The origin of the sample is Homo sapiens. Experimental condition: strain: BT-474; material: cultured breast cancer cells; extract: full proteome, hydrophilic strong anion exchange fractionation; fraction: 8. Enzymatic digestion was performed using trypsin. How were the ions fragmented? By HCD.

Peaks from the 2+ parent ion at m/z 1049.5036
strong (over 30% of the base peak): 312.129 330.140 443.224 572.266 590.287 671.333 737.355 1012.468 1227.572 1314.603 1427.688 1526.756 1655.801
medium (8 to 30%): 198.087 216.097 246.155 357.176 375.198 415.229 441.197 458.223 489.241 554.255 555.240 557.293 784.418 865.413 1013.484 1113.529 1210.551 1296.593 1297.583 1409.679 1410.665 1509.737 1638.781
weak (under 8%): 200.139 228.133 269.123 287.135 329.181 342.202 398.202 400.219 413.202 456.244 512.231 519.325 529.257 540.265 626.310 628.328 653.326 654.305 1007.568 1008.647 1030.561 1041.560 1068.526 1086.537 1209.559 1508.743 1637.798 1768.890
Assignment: (carb)-ATNIEVLSNTFQFTNEAR - probable, 90%
Modifications: carbamylation on the N-terminus
Formula: C90H140N26O32
Precursor mass error: -9.6 ppm
Precursor neutral mass: 2096.993 Da
Residues the ladder does not order: A1-T2, A17-R18
Fragment annotation:
mz,ion
198.087,b2-H2O
200.139,internal NI-CO
216.097,b2
228.133,internal NI
246.155,y2
312.129,b3-H2O
329.181,internal TNI
330.140,b3
342.202,internal IEV
357.176,internal NIE
375.198,y3
415.229,a4
443.224,b4
456.244,internal NIEV
458.223,internal TNIE
489.241,y4
554.255,b5-H2O
555.240,b5-NH3
572.266,b5
590.287,y5
653.326,b6-H2O
654.305,b6-NH3
671.333,b6
737.355,y6
784.418,b7
865.413,y7
1068.526,b10-H2O
1086.537,b10
1113.529,y9
1209.559,y10-H2O
1210.551,y10-NH3
1227.572,y10
1296.593,y11-H2O
1297.583,y11-NH3
1314.603,y11
1409.679,y12-H2O
1410.665,y12-NH3
1427.688,y12
1508.743,b13
1509.737,y13-NH3
1526.756,y13
1637.798,y14-H2O
1638.781,y14-NH3
1655.801,y14
1768.890,y15